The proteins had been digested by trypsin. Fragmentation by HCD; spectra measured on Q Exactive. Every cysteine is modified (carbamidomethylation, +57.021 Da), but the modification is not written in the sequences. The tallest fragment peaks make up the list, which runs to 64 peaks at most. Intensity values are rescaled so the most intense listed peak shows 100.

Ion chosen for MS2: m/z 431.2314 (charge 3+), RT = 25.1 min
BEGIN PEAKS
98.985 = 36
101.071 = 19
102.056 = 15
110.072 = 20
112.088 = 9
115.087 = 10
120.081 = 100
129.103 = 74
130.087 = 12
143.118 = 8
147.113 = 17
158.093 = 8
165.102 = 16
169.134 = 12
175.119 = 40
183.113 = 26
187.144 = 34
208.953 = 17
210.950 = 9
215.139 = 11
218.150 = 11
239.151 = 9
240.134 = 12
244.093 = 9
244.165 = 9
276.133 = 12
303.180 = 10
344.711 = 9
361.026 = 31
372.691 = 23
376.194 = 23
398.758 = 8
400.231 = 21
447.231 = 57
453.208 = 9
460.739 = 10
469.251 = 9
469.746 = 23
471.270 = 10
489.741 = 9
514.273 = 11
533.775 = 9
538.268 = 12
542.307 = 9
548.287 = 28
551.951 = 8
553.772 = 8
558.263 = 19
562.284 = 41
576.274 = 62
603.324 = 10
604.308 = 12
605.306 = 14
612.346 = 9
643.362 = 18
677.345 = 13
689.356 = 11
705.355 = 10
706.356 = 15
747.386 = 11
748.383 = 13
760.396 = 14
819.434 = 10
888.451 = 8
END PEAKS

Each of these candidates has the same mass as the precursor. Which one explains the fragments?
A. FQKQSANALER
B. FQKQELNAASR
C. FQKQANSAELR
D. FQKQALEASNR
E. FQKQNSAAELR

FQKQALEASNR, option D. The b and y ions that match come to 4 for A, 4 for B, 6 for C, 9 for D and 4 for E.

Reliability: high
Assignments:
101.07 → immonium Q
102.06 → immonium E
112.09 → immonium R-NH3
120.08 → immonium F
158.09 → y1-NH3
175.12 → y1
276.13 → b2
376.19 → y3
447.23 → y4
514.27 → b4-H2O
558.26 → y5-H2O
576.27 → y5
603.32 → b5
689.36 → y6
760.40 → y7
888.45 → y8